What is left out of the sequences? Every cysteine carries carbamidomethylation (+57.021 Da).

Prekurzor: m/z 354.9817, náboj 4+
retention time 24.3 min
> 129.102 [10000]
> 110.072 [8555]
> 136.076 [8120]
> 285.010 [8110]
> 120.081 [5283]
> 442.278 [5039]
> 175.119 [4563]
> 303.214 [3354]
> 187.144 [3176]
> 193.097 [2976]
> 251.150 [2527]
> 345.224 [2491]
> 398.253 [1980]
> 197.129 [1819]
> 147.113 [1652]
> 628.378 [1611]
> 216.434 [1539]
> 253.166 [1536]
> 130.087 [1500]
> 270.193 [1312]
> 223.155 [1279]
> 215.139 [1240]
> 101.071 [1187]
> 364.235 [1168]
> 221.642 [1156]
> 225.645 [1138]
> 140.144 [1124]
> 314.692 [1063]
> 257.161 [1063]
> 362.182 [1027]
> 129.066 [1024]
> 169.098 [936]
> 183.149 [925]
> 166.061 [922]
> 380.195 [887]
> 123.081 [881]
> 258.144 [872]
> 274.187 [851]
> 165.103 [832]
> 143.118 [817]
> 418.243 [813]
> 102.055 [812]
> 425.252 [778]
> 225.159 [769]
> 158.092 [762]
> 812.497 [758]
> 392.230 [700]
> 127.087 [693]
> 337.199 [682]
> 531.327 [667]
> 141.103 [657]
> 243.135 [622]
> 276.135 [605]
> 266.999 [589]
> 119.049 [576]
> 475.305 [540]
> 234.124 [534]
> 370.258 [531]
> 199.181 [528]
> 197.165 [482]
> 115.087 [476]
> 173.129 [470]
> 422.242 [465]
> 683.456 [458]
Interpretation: KLIHLEIKPAVR (confidence 99%)
PTMs: none | Theoretical neutral mass: 1415.8977 Da | Intensity explained: 31% | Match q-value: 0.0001 | From protein: Dual specificity mitogen-activated protein kinase kinase 2 (Map2k2, Q63932) | Protein positions: 101-112 | Measured neutral mass: 1415.898 Da
Annotated peaks: [(102.06, "immonium E"), (110.07, "immonium H"), (158.09, "y1-NH3"), (175.12, "y1"), (221.64, "y4++"), (225.16, "b2-NH3"), (257.16, "y2-NH3"), (274.19, "y2"), (303.21, "b5++"), (345.22, "y3"), (362.18, "int(HLE-H2O)"), (364.24, "int(LIH)"), (380.20, "int(HLE)"), (425.25, "y4-NH3"), (442.28, "y4"), (475.31, "b4-NH3"), (683.46, "y6"), (812.50, "y7")]

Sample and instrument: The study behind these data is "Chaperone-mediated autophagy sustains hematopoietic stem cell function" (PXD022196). The specimen is from Mus musculus. Sample details: material: LSK cells (Lin- Sca-1+ c-Kit+ hematopoietic stem and progenitor cells); method: GeLC-MS/MS, Q Exactive HF, positive ion mode; fraction: gel band 04. The protease used was trypsin.